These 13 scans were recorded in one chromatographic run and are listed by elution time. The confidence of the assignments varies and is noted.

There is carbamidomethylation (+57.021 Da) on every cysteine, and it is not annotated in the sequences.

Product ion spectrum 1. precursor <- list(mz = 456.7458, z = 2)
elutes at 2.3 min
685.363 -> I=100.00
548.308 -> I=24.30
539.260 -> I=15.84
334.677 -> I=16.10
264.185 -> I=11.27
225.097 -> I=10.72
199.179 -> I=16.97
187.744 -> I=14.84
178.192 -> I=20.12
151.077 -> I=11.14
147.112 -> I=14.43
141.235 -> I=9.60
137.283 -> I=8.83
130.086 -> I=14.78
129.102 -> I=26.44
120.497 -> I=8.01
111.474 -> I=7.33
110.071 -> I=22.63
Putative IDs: no confident match

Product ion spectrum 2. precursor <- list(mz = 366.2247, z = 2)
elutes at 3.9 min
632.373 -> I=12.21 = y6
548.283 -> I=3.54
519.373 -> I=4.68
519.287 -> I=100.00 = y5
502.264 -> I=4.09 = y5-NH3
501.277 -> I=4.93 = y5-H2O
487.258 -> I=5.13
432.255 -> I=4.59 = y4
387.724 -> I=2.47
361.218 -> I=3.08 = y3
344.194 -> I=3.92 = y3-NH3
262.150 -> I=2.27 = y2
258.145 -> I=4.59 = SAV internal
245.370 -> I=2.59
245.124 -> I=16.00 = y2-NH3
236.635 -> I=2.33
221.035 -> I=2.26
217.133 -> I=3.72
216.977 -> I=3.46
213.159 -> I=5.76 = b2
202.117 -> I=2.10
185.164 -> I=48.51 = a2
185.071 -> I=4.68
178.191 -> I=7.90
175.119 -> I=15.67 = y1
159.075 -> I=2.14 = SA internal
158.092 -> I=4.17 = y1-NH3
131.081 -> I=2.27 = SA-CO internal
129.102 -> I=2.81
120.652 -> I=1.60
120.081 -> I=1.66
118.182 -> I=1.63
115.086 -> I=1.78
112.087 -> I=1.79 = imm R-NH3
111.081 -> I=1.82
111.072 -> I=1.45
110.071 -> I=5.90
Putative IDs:
1. VISAVSR, confident, 98%
Mods: none; Monoisotopic mass: 730.4337 Da; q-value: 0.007

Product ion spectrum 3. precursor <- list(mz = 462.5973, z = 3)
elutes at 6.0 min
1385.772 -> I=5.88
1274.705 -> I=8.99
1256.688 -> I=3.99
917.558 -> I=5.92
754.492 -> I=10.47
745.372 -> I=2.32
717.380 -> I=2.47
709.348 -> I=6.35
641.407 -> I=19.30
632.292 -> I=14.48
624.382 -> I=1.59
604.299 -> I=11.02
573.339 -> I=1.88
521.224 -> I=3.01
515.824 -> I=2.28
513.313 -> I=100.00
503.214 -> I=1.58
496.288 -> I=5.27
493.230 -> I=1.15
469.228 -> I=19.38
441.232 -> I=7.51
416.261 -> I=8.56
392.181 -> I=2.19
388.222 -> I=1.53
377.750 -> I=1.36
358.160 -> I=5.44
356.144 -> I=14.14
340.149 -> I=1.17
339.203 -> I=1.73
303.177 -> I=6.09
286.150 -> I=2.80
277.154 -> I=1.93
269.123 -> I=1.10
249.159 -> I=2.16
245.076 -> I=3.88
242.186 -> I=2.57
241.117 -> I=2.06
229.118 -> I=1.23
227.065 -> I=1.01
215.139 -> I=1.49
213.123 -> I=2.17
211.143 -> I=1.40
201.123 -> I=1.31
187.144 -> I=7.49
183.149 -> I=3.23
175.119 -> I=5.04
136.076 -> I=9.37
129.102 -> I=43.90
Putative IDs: no peptide assigned

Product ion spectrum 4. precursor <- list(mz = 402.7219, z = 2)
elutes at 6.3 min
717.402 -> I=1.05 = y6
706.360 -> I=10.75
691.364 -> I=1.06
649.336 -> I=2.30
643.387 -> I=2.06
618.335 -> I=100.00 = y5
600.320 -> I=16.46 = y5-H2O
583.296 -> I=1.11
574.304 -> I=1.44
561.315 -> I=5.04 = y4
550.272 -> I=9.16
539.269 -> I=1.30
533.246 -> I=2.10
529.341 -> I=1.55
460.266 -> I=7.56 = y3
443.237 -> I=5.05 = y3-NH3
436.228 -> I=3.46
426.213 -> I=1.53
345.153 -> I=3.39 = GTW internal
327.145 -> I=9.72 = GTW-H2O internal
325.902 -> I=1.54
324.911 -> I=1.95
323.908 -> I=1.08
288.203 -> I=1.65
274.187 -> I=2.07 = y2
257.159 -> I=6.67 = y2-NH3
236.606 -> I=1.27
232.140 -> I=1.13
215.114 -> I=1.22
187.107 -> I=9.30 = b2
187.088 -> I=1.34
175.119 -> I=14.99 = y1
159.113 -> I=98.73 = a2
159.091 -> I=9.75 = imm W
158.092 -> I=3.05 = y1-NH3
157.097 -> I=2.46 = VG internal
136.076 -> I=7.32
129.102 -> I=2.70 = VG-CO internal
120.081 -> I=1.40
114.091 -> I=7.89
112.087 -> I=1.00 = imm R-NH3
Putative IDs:
1. SVGTWVR, fairly confident, 95%
Mods: none; Monoisotopic mass: 803.4290 Da; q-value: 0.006

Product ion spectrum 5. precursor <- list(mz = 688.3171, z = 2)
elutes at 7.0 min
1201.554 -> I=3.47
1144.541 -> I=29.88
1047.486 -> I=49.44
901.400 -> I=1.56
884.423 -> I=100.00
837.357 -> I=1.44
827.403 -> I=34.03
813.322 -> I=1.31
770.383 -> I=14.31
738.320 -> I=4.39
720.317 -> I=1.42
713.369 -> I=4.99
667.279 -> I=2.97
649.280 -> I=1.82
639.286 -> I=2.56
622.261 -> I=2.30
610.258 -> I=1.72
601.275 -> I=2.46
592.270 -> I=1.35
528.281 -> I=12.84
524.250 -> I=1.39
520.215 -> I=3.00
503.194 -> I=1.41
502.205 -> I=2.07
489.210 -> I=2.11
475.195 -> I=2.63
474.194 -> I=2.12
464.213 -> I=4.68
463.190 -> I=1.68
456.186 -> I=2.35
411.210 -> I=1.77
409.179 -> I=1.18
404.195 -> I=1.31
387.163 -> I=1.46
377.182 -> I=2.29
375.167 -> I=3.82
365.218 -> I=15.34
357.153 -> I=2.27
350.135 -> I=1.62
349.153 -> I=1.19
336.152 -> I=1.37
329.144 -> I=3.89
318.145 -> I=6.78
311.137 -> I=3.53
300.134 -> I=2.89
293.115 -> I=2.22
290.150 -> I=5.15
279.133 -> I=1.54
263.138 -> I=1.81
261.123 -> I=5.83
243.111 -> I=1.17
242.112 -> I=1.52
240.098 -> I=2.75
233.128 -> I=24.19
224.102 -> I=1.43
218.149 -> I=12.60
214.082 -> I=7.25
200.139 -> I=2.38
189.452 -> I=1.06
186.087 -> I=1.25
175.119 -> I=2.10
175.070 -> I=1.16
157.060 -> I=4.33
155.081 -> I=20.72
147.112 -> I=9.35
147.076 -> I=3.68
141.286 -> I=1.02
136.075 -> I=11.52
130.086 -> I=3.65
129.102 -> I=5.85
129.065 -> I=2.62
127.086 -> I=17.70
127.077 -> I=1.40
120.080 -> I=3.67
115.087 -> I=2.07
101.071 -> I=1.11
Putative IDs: unknown

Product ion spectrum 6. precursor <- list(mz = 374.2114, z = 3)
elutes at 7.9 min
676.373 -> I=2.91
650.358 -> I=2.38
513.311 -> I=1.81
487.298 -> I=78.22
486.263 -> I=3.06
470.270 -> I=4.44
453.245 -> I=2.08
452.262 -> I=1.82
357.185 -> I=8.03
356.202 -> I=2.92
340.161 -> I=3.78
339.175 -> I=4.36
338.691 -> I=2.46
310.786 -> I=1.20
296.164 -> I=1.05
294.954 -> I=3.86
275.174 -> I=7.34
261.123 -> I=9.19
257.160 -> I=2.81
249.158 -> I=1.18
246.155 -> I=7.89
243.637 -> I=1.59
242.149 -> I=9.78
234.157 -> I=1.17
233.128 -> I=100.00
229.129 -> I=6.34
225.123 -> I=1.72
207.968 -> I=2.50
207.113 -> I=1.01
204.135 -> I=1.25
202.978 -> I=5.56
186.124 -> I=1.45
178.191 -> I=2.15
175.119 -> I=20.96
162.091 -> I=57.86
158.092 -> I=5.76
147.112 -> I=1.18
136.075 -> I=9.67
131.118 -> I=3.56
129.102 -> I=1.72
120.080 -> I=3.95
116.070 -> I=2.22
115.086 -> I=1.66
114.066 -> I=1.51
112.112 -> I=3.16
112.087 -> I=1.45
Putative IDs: no confident match

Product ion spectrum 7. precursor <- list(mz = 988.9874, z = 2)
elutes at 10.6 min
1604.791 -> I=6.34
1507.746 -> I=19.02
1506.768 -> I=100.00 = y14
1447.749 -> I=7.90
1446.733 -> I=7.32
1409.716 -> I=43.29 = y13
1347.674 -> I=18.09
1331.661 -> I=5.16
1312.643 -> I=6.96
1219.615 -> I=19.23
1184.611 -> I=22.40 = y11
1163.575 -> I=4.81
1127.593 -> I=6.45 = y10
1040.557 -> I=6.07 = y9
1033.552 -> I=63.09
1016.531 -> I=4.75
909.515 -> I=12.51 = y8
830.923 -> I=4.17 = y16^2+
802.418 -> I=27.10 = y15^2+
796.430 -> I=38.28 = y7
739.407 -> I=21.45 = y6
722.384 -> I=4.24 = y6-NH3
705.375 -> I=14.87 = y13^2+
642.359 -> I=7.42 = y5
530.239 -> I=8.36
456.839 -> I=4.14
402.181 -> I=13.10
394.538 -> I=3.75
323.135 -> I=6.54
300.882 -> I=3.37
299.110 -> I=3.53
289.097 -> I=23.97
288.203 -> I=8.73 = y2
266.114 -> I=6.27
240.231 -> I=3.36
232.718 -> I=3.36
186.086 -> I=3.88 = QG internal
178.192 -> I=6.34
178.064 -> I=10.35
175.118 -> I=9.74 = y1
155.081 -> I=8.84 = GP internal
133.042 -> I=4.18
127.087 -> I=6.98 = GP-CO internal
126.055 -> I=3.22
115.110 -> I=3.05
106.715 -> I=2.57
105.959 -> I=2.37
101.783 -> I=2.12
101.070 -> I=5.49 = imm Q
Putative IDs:
1. GMQGPPPQGSMLGPPQELR, confident, 99%
Mods: none; Monoisotopic mass: 1975.9608 Da; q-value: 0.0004

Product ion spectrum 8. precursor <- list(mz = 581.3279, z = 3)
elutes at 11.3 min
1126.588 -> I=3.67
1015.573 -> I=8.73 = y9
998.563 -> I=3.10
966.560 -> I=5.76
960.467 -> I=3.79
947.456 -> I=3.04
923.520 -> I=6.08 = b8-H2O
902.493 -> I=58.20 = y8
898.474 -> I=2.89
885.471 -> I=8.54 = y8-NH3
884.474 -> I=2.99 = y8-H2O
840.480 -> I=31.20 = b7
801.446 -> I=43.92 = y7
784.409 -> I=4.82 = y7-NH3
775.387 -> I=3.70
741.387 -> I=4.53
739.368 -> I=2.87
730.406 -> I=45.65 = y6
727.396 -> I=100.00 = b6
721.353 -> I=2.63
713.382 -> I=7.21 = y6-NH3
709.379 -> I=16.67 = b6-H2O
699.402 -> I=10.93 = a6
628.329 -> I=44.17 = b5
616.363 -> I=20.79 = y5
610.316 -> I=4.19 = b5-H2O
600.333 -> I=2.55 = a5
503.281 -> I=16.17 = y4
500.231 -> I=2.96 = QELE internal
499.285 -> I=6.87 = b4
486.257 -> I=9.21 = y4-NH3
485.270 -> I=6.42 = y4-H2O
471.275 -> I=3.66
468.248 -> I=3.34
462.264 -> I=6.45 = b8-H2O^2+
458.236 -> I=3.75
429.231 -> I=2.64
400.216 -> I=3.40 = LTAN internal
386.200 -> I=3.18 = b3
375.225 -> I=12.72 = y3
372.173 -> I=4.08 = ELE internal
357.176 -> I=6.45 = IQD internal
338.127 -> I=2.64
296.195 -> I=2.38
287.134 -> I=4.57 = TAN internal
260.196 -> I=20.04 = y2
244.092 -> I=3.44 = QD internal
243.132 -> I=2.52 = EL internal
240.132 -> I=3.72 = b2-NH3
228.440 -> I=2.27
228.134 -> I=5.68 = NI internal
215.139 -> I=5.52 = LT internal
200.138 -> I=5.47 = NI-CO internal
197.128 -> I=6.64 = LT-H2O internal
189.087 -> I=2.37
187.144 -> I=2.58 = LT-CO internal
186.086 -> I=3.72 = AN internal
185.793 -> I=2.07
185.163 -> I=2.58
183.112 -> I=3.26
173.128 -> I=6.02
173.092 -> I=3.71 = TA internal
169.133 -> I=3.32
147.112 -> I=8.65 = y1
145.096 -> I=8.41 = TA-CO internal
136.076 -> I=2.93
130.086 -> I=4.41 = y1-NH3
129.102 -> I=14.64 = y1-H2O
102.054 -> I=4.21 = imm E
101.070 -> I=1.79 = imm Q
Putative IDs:
1. KQELEVLTANIQDLK, confident, 99%
Mods: none; Monoisotopic mass: 1740.9622 Da; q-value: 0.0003

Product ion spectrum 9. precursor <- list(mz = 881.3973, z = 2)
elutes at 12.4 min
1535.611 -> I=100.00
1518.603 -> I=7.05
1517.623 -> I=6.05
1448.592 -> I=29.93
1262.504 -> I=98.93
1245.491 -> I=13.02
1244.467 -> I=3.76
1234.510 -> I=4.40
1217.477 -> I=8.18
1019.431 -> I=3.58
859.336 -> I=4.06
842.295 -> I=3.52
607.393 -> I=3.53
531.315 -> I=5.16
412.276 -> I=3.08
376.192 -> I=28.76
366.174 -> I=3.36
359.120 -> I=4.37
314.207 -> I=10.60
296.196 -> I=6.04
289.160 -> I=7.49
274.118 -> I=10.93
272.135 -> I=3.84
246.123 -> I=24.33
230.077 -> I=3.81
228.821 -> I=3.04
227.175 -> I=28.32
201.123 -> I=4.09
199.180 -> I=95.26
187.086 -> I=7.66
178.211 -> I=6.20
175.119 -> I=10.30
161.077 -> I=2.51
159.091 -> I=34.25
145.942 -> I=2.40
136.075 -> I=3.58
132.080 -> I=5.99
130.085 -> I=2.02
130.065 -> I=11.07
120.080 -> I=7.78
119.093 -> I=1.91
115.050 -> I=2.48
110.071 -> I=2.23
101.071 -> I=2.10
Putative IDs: no peptide assigned

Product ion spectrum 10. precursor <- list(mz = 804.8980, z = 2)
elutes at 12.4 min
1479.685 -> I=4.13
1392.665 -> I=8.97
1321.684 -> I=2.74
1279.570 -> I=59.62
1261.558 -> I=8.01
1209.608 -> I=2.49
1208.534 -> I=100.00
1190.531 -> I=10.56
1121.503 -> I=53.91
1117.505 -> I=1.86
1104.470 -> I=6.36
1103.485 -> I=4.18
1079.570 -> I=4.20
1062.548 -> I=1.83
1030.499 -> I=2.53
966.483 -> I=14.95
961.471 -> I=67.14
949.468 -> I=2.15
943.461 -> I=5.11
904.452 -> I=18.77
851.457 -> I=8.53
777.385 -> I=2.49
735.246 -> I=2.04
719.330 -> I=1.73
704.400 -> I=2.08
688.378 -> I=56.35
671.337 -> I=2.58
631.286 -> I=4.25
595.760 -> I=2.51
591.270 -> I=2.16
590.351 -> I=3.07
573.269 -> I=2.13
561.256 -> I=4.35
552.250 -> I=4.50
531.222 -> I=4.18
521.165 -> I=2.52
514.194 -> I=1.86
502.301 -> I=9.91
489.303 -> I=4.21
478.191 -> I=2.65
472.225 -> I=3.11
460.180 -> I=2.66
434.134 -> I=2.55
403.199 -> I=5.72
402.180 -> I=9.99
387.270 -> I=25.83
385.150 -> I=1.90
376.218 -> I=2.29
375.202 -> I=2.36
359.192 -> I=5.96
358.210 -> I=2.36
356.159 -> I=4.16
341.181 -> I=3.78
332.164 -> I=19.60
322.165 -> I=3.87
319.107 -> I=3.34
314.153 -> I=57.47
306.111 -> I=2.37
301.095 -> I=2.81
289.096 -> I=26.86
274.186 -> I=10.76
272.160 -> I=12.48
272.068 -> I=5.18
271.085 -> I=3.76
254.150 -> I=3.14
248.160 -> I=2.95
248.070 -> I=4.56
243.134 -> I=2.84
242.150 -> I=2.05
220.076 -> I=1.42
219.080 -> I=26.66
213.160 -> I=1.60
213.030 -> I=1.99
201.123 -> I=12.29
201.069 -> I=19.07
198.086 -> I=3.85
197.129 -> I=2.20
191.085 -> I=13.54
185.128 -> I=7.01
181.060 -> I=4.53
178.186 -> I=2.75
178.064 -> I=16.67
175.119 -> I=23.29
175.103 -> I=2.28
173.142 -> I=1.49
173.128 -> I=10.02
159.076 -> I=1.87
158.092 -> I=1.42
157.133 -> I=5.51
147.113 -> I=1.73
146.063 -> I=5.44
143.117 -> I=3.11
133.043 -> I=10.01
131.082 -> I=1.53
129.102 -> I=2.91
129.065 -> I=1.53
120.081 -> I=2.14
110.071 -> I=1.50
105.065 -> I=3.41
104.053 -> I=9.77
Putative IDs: no peptide assigned

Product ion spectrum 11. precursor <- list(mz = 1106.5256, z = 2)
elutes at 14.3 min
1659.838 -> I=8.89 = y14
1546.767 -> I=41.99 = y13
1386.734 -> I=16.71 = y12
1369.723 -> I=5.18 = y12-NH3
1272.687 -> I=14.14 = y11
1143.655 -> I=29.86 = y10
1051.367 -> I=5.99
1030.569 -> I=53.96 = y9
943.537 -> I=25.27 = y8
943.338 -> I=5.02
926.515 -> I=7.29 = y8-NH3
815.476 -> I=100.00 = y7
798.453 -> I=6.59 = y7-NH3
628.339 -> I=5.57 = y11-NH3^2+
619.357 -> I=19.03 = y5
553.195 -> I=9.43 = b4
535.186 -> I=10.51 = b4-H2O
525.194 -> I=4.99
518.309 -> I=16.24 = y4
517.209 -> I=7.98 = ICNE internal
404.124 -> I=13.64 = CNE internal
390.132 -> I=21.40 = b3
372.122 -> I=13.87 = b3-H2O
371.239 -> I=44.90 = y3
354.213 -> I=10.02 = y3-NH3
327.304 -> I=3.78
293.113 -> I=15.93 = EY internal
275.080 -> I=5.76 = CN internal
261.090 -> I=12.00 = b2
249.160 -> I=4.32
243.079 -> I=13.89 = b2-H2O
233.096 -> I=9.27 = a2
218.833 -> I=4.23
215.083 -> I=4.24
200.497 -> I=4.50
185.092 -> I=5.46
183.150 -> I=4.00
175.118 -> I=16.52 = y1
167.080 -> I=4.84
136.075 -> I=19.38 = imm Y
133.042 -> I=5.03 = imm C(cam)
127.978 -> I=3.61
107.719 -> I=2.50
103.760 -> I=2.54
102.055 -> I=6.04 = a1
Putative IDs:
1. EMEYICNELSQPVTFPVR, confident, 99%
Mods: only the fixed ones; Monoisotopic mass: 2211.0340 Da; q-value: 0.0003

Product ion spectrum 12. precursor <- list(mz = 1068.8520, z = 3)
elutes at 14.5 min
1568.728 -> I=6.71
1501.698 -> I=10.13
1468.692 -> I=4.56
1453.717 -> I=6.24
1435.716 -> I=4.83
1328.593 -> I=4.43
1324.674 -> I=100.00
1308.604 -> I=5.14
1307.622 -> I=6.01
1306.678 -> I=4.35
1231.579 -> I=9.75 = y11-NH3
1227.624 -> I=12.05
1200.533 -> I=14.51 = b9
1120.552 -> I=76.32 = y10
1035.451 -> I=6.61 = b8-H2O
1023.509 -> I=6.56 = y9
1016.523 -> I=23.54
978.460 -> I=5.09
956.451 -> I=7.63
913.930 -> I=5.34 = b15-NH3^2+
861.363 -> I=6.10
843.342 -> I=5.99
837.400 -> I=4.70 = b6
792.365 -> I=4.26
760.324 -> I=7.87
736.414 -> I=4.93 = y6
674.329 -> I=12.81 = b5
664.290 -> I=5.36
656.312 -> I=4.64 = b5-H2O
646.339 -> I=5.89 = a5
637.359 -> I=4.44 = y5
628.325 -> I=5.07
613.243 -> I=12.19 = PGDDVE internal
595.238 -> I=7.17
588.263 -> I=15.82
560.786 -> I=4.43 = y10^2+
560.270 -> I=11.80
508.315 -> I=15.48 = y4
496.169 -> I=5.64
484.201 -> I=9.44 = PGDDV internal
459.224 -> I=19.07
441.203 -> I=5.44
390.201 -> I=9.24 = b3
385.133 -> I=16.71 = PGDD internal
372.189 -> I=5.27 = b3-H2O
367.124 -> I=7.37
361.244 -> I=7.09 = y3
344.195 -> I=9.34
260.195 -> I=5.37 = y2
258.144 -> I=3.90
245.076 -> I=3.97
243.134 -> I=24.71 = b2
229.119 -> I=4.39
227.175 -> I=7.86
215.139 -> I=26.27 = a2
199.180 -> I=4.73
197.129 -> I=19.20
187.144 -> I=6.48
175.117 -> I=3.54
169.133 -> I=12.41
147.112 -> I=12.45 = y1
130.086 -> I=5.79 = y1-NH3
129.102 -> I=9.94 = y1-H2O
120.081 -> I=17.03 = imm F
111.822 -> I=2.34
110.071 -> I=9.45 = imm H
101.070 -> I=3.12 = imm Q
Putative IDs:
1. EIFFHYSEFKGDLETLQPGDDVEFTIK, confident, 99%
Mods: none; Monoisotopic mass: 3203.5339 Da; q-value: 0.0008

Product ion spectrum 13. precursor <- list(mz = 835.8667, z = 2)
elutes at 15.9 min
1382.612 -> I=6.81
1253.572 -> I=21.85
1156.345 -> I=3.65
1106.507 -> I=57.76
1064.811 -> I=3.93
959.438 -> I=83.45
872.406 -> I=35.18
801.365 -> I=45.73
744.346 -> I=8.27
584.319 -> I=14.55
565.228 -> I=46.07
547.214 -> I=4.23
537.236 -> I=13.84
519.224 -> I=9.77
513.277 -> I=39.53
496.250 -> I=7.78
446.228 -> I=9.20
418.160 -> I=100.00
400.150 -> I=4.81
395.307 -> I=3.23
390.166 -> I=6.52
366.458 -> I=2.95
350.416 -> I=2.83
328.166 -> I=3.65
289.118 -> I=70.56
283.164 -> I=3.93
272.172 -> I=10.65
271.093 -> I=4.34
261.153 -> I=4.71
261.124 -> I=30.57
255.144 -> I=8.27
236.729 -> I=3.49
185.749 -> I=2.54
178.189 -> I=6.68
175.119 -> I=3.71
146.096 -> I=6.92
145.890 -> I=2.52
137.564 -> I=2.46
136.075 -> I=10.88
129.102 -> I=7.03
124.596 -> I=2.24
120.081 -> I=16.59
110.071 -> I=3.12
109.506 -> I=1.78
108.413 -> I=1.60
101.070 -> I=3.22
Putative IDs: no reliable match

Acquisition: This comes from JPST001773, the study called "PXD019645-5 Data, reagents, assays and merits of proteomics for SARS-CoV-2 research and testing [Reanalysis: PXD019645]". Cell lysate digested and fractionated offline (about 48 fractions); fractions analysed by LC-MS/MS on an Orbitrap Fusion Lumos, processed with MaxQuant. For digestion, trypsin was used. MS instrument: Orbitrap Fusion Lumos.